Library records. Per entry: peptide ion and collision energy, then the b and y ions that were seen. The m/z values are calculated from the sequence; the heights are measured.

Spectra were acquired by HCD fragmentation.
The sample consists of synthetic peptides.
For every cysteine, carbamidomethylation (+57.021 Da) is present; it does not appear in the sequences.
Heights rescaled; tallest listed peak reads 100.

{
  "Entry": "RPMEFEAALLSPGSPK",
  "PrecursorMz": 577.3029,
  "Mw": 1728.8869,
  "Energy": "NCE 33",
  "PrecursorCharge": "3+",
  "peakList": [[147.113, 7, "y1"], [243.140, 16, "y5++"], [244.166, 49, "y2"], [254.161, 3, "b2"], [286.656, 4, "y6++"], [331.160, 1, "b5++"], [331.198, 11, "y3"], [343.198, 1, "y7++"], [385.202, 3, "b3"], [388.219, 7, "y4"], [395.681, 14, "b6++"], [431.200, 32, "b7++"], [466.718, 29, "b8++"], [485.272, 90, "y5"], [514.244, 17, "b4"], [523.260, 8, "b9++"], [572.304, 100, "y6"], [579.802, 2, "b10++"], [623.318, 2, "b11++"], [661.313, 16, "b5"], [685.388, 70, "y7"], [790.355, 43, "b6"], [798.472, 24, "y8"], [861.392, 48, "b7"], [869.509, 11, "y9"], [932.429, 89, "b8"], [1045.514, 39, "b9"], [1158.598, 2, "b10"], [1245.630, 2, "b11"]]
}

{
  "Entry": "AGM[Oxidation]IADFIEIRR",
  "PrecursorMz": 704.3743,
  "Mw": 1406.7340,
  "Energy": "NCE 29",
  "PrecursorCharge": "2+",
  "peakList": [[175.119, 27, "y1"], [276.101, 21, "b3"], [331.220, 2, "y2"], [389.185, 6, "b4"], [417.253, 100, "y6++"], [444.304, 18, "y3"], [460.222, 5, "b5"], [474.767, 6, "y7++"], [510.285, 6, "y8++"], [566.827, 8, "y9++"], [573.347, 4, "y4"], [575.249, 12, "b6"], [640.345, 4, "y10++"], [668.856, 3, "y11++"], [686.431, 4, "y5"], [722.318, 3, "b7"], [833.499, 26, "y6"], [948.526, 7, "y7"], [964.444, 2, "b9"], [1019.563, 7, "y8"], [1132.647, 2, "y9"], [1233.630, 5, "b11"]]
}

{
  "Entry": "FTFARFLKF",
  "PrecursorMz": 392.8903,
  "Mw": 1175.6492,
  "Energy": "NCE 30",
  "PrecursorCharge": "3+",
  "peakList": [[166.086, 100, "y1"], [249.123, 47, "b2"], [294.181, 47, "y2"], [391.240, 44, "y6++"], [464.774, 64, "y7++"], [506.292, 17, "b8++"], [515.298, 49, "y8++"], [623.330, 31, "b5"], [710.435, 15, "y5"], [781.472, 75, "y6"], [928.540, 12, "y7"]]
}

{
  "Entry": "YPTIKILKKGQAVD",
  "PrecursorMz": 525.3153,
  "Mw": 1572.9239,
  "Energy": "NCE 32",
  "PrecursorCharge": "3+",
  "peakList": [[134.045, 31, "y1"], [261.123, 11, "b2"], [362.171, 4, "b3"], [486.298, 3, "y9++"], [550.345, 12, "y10++"], [606.887, 9, "y11++"], [617.325, 9, "y6"], [657.411, 53, "y12++"], [671.416, 23, "b12++"], [705.938, 100, "y13++"], [720.951, 10, "b13++"], [745.420, 10, "y7"], [858.504, 9, "y8"], [971.588, 9, "y9"], [1099.683, 4, "y10"]]
}

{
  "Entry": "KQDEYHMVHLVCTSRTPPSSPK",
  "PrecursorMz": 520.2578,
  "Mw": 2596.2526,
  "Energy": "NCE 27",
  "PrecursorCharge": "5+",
  "peakList": [[147.113, 6, "y1"], [244.166, 13, "y2"], [258.145, 1, "y5++"], [372.188, 2, "b3"], [390.178, 5, "b9+++"], [401.180, 2, "b6++"], [406.536, 2, "y11+++"], [427.873, 6, "b10+++"], [477.254, 3, "y13+++"], [478.762, 2, "y9++"], [501.230, 6, "b4"], [514.239, 15, "b12+++"], [522.940, 2, "y14+++"], [529.285, 14, "y10++"], [555.963, 2, "y15+++"], [584.764, 39, "b9++"], [599.643, 10, "y16+++"], [609.301, 100, "y11++"], [612.335, 8, "y6"], [641.306, 13, "b10++"], [645.329, 11, "y17+++"], [658.835, 30, "y12++"], [664.294, 3, "b5"], [713.383, 5, "y7"], [756.361, 6, "b19+++"], [1031.462, 2, "b8"]]
}

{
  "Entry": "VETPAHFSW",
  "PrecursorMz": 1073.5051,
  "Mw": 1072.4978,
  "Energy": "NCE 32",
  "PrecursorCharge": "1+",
  "peakList": [[229.118, 11, "b2"], [292.129, 7, "y2"], [330.166, 17, "b3"], [498.256, 17, "b5"], [576.257, 68, "y4"], [635.315, 100, "b6"], [647.294, 11, "y5"], [744.346, 94, "y6"], [782.383, 66, "b7"], [845.394, 36, "y7"], [869.415, 30, "b8"]]
}